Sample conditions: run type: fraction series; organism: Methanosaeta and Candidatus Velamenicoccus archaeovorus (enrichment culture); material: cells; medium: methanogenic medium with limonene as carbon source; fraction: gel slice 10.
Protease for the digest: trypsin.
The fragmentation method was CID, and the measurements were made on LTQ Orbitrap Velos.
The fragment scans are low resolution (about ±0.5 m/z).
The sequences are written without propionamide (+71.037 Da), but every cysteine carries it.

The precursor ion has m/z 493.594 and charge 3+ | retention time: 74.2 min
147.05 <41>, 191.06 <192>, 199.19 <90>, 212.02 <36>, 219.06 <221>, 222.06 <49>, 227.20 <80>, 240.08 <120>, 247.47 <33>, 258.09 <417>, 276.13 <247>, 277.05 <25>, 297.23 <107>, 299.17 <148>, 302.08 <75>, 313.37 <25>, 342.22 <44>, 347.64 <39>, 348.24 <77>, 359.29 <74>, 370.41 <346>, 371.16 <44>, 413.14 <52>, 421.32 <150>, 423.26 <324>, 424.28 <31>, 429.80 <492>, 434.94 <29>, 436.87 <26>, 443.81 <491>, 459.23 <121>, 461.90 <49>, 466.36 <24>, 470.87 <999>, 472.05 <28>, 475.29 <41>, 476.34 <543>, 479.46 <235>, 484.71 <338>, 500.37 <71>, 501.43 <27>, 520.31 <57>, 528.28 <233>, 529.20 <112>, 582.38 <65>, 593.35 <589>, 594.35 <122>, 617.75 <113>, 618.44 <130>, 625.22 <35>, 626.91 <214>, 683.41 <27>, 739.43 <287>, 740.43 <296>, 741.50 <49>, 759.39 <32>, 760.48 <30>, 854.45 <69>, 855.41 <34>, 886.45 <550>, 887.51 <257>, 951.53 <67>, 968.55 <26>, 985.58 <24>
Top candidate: LIDWPNFVAFEK, almost certain
PTMs: none
Matched intensity: 52%
Cleavages seen: 11 of 11
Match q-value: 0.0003
Residues whose order the peaks leave open: none
Annotation: 147.05 -> y1 | 276.13 -> y2 | 423.26 -> y3 | 593.35 -> y5 | 297.23 -> y5²⁺ | 740.43 -> y6 | 854.45 -> y7 | 951.53 -> y8 | 476.34 -> y8²⁺ | 626.91 -> y10²⁺ | 683.41 -> y11²⁺ | 227.20 -> b2 | 342.22 -> b3 | 528.28 -> b4 | 625.22 -> b5 | 739.43 -> b6 | 370.41 -> b6²⁺ | 886.45 -> b7 | 443.81 -> b7²⁺ | 985.58 -> b8 | 968.55 -> b8-NH3 | 199.19 -> a2 | 424.28 -> y3+i | 594.35 -> y5+i | 741.50 -> y6+i | 855.41 -> y7+i | 887.51 -> b7+i